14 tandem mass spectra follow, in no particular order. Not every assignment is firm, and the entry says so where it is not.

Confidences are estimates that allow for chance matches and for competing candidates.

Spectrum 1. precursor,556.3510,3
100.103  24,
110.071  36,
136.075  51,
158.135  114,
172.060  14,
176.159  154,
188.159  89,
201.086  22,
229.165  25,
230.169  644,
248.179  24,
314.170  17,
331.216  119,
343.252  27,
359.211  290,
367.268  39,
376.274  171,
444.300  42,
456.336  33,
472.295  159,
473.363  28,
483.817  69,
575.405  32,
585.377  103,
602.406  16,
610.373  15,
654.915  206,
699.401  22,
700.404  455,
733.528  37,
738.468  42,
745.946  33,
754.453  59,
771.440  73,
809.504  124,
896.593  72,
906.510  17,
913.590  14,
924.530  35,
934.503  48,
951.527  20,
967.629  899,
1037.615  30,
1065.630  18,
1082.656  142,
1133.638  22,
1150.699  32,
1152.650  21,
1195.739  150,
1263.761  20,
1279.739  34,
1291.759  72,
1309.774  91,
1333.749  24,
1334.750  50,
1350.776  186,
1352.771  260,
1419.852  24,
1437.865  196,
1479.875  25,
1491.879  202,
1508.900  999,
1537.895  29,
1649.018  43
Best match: [TMT6plex]-IIEDFSK[TMT6plex]K[TMT6plex], probability 80% or another sequence or form, probability 20%
Precursor neutral mass: 1666.031 Da
Matched peaks: 230.169 whole tag; 343.252 b1; 367.268 y2^2+; 376.274 y1; 456.336 b2; 585.377 b3; 700.404 b4; 733.528 y2; 906.510 a6; 934.503 b6; 967.629 y4; 1065.630 y5-NH3; 1082.656 y5; 1263.761 a7; 1291.759 b7

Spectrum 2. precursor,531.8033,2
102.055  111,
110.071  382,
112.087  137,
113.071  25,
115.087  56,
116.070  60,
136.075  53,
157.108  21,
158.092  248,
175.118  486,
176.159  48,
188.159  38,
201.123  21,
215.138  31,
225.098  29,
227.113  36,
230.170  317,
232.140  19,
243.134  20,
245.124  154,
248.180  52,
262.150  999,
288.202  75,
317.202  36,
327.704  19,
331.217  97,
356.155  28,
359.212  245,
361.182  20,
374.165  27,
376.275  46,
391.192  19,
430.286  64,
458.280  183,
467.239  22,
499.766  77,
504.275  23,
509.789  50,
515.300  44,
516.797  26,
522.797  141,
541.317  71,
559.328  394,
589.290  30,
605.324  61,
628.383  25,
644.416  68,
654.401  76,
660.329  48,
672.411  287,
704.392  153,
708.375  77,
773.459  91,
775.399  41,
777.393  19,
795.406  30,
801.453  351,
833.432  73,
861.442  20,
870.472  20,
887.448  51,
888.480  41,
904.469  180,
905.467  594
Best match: [TMT6plex]-EVTLESR, probability 95%
Theoretical neutral mass: 1061.5920 Da | Cleavages seen: 6 of 6 | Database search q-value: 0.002 | Precursor neutral mass: 1061.592 Da
Matched peaks: 102.055 immonium E; 112.087 immonium R-NH3; 157.108 y1-H2O; 158.092 y1-NH3; 175.118 y1; 201.123 int(VT); 215.138 int(TL); 230.170 whole tag; 243.134 int(LE); 245.124 y2-NH3; 262.150 y2; 331.217 a1; 359.212 b1; 374.165 y3-NH3; 391.192 y3; 430.286 a2; 458.280 b2; 504.275 y4; 522.797 parent-H2O^2+; 541.317 b3-H2O; 559.328 b3; 605.324 y5; 644.416 a4; 654.401 b4-H2O; 672.411 b4; 704.392 y6; 773.459 a5; 801.453 b5; 870.472 b6-H2O; 888.480 b6

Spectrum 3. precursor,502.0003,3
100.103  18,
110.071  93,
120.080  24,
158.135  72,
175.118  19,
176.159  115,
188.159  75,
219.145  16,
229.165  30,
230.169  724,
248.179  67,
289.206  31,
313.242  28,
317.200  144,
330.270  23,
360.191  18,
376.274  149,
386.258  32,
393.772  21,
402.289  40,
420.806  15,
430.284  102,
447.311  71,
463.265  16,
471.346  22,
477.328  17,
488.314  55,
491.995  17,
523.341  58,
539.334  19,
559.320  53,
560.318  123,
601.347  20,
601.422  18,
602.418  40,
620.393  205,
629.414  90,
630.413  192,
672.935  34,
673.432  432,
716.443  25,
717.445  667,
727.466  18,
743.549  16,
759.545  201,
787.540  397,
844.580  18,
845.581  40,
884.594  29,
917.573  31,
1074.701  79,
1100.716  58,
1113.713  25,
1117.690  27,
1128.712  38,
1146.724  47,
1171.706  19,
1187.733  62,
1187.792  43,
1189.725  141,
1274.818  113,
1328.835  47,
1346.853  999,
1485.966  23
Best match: [TMT6plex]-SLK[TMT6plex]PPFK[TMT6plex], probability 95%
Theoretical neutral mass: 1502.9793 Da | Cleavages seen: 6 of 6 | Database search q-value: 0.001 | Precursor neutral mass: 1502.979 Da
Matched peaks: 120.080 immonium F; 230.169 whole tag; 289.206 a1; 317.200 b1; 376.274 y1; 402.289 a2; 430.284 b2; 523.341 y2; 620.393 y3; 717.445 y4; 759.545 a3; 787.540 b3; 884.594 b4; 1074.701 y5; 1100.716 a6; 1128.712 b6; 1187.792 y6

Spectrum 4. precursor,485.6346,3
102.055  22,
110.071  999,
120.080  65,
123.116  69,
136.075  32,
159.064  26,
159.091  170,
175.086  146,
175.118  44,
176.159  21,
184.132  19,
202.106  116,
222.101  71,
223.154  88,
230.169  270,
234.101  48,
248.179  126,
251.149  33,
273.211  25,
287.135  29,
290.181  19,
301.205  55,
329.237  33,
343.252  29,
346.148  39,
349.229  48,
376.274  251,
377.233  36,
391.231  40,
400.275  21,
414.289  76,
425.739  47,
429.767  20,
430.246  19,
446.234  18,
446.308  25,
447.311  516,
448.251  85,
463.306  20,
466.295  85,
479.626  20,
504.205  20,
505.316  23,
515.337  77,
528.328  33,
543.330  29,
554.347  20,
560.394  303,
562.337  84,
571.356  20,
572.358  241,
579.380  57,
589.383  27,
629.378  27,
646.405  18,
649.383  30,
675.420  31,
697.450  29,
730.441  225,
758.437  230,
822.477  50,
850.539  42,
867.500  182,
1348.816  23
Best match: [TMT6plex]-ALTGWHIAK[TMT6plex], probability 99%
Theoretical neutral mass: 1453.8811 Da | Cleavages seen: 8 of 8 | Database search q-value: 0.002 | Precursor neutral mass: 1453.882 Da
Matched peaks: 110.071 immonium H; 159.091 immonium W; 223.154 int(HI-CO); 230.169 whole tag; 251.149 int(HI); 273.211 a1; 301.205 b1; 349.229 y4^2+; 376.274 y1; 414.289 b2; 447.311 y2; 448.251 b6^2+; 479.626 parent-H2O^3+; 515.337 b3; 554.347 b4-H2O; 560.394 y3; 572.358 b4; 697.450 y4; 730.441 a5; 758.437 b5

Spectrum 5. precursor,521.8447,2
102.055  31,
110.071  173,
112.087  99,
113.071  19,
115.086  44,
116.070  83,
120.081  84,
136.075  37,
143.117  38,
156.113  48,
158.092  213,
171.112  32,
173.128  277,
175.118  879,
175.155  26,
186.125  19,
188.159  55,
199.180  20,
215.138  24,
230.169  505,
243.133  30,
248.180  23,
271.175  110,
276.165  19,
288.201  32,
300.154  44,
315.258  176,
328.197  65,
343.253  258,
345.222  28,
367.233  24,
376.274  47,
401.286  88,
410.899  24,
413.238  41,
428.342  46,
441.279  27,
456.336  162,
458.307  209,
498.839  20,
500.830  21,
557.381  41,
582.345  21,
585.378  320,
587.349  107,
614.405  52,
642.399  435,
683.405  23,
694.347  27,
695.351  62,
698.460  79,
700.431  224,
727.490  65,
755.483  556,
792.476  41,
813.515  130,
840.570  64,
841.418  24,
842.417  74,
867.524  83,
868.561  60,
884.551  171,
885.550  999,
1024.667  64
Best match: [TMT6plex]-LLELGLR, probability 90%
Theoretical neutral mass: 1041.6749 Da | Cleavages seen: 6 of 6 | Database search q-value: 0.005 | Precursor neutral mass: 1041.675 Da
Matched peaks: 102.055 immonium E; 112.087 immonium R-NH3; 143.117 int(LG-CO); 158.092 y1-NH3; 171.112 int(LG); 175.118 y1; 215.138 int(LE-CO); 230.169 whole tag; 243.133 int(LE); 271.175 y2-NH3; 288.201 y2; 300.154 int(ELG); 315.258 a1; 328.197 y3-NH3; 343.253 b1; 345.222 y3; 413.238 int(LELG); 428.342 a2; 441.279 y4-NH3; 456.336 b2; 458.307 y4; 557.381 a3; 585.378 b3; 587.349 y5; 683.405 y6-NH3; 698.460 b4; 700.431 y6; 727.490 a5; 755.483 b5; 840.570 a6; 868.561 b6

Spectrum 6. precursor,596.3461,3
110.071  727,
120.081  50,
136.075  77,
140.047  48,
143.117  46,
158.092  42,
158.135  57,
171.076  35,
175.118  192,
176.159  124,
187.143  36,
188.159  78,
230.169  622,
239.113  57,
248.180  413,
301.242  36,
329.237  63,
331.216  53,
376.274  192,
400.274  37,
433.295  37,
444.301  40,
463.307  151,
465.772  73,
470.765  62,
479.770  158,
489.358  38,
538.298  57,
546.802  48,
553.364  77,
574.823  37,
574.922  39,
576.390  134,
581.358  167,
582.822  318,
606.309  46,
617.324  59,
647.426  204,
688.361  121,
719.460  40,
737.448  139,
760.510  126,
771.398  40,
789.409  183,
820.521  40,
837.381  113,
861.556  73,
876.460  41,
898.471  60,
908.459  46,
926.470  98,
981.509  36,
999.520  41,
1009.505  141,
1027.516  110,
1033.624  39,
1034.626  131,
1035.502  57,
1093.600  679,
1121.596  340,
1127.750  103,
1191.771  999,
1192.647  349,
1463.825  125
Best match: [TMT6plex]-VAC[Carbamidomethyl]GATHTLALSK[TMT6plex], probability 99%
Theoretical neutral mass: 1786.0177 Da | Cleavages seen: 11 of 12 | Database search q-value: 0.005 | Precursor neutral mass: 1786.016 Da
Matched peaks: 110.071 immonium H; 230.169 whole tag; 301.242 a1; 329.237 b1; 376.274 y1; 400.274 b2; 463.307 y2; 576.390 y3; 617.324 b4; 647.426 y4; 688.361 b5; 760.510 y5; 771.398 b6-H2O; 789.409 b6; 861.556 y6; 898.471 a7; 908.459 b7-H2O; 926.470 b7; 999.520 a8; 1009.505 b8-H2O; 1027.516 b8

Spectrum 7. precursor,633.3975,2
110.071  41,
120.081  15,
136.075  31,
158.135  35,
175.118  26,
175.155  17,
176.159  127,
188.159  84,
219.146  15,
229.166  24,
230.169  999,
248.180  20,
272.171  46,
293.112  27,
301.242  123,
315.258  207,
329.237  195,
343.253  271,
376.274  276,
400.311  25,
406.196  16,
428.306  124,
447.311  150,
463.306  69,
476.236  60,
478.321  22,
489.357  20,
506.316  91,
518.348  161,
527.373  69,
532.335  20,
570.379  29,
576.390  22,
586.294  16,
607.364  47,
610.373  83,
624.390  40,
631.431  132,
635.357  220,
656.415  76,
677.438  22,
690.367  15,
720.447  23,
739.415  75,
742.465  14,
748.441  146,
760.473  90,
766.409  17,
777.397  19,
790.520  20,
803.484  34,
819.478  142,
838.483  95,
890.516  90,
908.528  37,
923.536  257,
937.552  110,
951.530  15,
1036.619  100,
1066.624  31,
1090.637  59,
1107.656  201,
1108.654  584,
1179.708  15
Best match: [TMT6plex]-IYELAAK[TMT6plex], probability 90%
Theoretical neutral mass: 1264.7797 Da | Cleavages seen: 6 of 6 | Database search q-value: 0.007 | Precursor neutral mass: 1264.780 Da
Matched peaks: 136.075 immonium Y; 230.169 whole tag; 315.258 a1; 343.253 b1; 376.274 y1; 406.196 int(YEL); 447.311 y2; 478.321 a2; 506.316 b2; 518.348 y3; 607.364 a3; 624.390 parent-H2O^2+; 631.431 y4; 635.357 b3; 720.447 a4; 742.465 y5-H2O; 748.441 b4; 760.473 y5; 819.478 b5; 890.516 b6; 923.536 y6

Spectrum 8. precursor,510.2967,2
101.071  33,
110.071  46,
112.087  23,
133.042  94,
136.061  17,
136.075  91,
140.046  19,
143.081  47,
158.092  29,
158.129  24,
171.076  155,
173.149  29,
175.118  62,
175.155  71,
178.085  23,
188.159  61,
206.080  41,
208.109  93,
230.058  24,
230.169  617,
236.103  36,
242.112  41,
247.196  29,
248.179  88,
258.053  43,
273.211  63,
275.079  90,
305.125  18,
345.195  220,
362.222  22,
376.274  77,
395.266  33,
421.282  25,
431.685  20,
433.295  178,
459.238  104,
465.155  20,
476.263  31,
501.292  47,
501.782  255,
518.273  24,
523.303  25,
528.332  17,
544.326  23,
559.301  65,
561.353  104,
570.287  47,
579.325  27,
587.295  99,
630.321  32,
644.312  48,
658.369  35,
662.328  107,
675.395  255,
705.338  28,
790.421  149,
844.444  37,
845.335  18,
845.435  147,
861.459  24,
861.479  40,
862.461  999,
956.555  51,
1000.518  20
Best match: none found
Precursor neutral mass: 1018.579 Da

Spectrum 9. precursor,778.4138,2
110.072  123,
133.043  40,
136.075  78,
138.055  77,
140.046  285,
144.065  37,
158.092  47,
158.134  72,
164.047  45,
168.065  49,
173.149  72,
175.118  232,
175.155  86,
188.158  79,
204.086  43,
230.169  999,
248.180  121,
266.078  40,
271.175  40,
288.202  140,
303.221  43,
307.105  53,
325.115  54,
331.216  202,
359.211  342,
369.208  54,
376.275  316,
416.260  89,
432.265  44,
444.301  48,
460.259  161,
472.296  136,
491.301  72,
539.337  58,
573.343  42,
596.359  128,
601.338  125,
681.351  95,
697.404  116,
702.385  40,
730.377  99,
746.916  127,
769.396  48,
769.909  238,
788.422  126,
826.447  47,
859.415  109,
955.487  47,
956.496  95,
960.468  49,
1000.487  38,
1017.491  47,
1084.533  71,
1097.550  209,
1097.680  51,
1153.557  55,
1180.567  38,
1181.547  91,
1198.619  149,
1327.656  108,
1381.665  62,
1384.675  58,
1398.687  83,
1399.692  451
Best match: no reliable match
Precursor neutral mass: 1554.813 Da

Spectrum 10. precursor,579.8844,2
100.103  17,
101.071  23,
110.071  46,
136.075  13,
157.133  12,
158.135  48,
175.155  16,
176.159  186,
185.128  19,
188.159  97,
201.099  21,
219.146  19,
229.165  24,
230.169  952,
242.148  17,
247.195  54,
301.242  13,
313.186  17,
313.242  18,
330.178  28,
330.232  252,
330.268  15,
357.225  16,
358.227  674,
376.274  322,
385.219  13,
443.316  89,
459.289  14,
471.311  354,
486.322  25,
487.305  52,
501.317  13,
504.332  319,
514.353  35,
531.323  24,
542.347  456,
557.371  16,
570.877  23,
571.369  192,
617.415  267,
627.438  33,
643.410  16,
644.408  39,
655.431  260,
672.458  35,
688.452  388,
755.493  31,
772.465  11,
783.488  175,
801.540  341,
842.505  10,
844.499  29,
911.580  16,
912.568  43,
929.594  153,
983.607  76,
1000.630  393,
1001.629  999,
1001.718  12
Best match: no peptide assigned
Precursor neutral mass: 1157.754 Da

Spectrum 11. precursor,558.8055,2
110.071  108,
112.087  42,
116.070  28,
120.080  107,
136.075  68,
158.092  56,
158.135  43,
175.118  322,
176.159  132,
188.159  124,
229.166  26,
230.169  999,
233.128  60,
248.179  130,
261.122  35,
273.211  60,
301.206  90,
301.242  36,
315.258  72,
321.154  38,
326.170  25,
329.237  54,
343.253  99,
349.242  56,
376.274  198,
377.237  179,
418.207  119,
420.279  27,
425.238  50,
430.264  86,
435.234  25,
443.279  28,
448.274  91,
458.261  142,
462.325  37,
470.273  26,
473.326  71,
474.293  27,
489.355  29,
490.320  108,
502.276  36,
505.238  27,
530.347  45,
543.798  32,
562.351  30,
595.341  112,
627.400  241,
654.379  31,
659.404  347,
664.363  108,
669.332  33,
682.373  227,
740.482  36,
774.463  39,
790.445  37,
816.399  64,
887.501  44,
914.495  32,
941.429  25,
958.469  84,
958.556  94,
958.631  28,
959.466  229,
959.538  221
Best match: [TMT6plex]-AFFSPYR, probability 70% or another sequence or form, probability 30%
Precursor neutral mass: 1115.596 Da
Matched peaks: 112.087 immonium R-NH3; 120.080 immonium F; 136.075 immonium Y; 158.092 y1-NH3; 175.118 y1; 230.169 whole tag; 273.211 a1; 301.206 b1; 321.154 y2-NH3; 418.207 y3-NH3; 420.279 a2; 430.264 b2-H2O; 435.234 y3; 448.274 b2; 505.238 y4-NH3; 595.341 b3; 654.379 a4; 664.363 b4-H2O; 669.332 y5; 682.373 b4; 816.399 y6

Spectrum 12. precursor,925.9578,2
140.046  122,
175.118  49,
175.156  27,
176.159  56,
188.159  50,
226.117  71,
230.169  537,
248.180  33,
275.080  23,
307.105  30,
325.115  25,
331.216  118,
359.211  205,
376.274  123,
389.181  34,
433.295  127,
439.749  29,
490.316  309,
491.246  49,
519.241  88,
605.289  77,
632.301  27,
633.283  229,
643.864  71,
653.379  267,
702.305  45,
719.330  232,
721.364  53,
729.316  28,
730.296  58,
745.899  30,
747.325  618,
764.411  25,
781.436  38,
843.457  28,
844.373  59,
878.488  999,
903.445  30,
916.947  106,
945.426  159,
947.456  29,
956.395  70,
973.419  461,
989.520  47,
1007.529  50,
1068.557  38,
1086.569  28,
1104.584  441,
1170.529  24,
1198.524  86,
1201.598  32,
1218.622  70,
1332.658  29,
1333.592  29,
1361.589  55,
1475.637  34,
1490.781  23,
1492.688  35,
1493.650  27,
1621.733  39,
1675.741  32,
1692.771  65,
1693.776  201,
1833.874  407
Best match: unidentified
Precursor neutral mass: 1849.901 Da

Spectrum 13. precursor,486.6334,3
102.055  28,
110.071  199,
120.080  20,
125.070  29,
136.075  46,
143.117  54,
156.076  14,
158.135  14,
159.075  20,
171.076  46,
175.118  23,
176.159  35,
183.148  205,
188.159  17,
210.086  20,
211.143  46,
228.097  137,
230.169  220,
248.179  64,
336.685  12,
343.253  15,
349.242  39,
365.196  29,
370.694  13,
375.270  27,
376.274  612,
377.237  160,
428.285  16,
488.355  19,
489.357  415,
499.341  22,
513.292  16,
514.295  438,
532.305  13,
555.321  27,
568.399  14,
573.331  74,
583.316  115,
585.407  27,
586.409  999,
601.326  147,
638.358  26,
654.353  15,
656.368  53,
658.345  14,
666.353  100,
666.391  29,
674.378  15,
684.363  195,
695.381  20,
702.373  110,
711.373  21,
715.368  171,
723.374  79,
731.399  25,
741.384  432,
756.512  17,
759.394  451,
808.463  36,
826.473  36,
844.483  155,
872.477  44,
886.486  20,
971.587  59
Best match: [TMT6plex]-FHSTGIPLK[TMT6plex], probability 99%
Theoretical neutral mass: 1456.8808 Da | Cleavages seen: 8 of 8 | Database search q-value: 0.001 | Precursor neutral mass: 1456.878 Da
Matched peaks: 110.071 immonium H; 120.080 immonium F; 159.075 int(TG); 183.148 int(IP-CO); 211.143 int(IP); 230.169 whole tag; 349.242 a1; 376.274 y1; 377.237 b1; 489.357 y2; 514.295 b2; 568.399 y3-H2O; 573.331 a3; 583.316 b3-H2O; 586.409 y3; 601.326 b3; 674.378 a4; 684.363 b4-H2O; 702.373 b4; 731.399 a5; 741.384 b5-H2O; 756.512 y5; 759.394 b5; 844.483 a6; 872.477 b6

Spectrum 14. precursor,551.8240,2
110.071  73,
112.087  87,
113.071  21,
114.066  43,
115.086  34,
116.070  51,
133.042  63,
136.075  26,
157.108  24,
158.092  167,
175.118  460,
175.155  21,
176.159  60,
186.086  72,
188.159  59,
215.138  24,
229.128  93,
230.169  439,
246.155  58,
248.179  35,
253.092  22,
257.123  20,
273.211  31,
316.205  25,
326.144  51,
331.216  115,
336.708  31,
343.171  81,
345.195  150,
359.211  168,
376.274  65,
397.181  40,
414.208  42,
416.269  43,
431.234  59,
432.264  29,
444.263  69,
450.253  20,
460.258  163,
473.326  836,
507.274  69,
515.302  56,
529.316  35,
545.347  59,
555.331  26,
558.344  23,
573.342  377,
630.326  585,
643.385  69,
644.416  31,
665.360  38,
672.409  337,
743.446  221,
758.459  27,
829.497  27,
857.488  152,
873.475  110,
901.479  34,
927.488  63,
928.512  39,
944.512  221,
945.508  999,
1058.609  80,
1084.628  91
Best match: [TMT6plex]-ETIVANAR, probability 95%
Theoretical neutral mass: 1101.6345 Da | Cleavages seen: 7 of 7 | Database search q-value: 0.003 | Precursor neutral mass: 1101.633 Da
Matched peaks: 112.087 immonium R-NH3; 157.108 y1-H2O; 158.092 y1-NH3; 175.118 y1; 229.128 y2-NH3; 230.169 whole tag; 246.155 y2; 257.123 int(ANA); 331.216 a1; 343.171 y3-NH3; 359.211 b1; 414.208 y4-NH3; 431.234 y4; 432.264 a2; 460.258 b2; 545.347 a3; 555.331 b3-H2O; 573.342 b3; 643.385 y6; 644.416 a4; 672.409 b4; 743.446 b5; 829.497 a6; 857.488 b6

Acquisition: Origin (species): Nematostella vectensis. Digestion enzyme: trypsin. The mass spectrometer was Q Exactive.